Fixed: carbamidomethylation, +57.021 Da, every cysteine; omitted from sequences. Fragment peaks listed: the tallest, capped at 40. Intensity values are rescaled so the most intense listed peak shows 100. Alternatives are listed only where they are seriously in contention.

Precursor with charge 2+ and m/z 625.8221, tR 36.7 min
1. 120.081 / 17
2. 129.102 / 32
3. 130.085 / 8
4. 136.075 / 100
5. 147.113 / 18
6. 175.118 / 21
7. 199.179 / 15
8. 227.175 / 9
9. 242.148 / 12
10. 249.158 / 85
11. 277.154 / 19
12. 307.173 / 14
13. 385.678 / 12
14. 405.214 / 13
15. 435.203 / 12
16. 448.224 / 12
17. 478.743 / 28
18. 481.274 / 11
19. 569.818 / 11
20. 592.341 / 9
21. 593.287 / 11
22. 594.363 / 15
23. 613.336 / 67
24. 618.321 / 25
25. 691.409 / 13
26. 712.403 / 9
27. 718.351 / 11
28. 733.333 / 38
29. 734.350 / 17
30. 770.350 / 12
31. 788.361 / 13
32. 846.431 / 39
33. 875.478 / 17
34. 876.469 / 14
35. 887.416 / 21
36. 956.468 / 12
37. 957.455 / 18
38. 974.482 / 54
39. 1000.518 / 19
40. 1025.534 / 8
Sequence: YIQLDSLQDR (probable)
Mods: none | Theoretical neutral mass: 1249.6303 Da | Share of listed intensity explained: 48% | Bond coverage: 4 of 9 | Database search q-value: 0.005 | Precursor neutral mass: 1249.630 Da
Annotated peaks: 175.118 y1, 618.321 y5, 846.431 y7, 974.482 y8, 277.154 b2, 405.214 b3, 956.468 y8-H2O, 957.455 y8-NH3, 478.743 y8-H2O++, 249.158 a2, 242.148 int IQ, 136.075 imm(Y)

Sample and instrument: organism=Caenorhabditis elegans. Cleavage enzyme: trypsin. The fragmentation method was HCD, and the measurements were made on Orbitrap Exploris 480.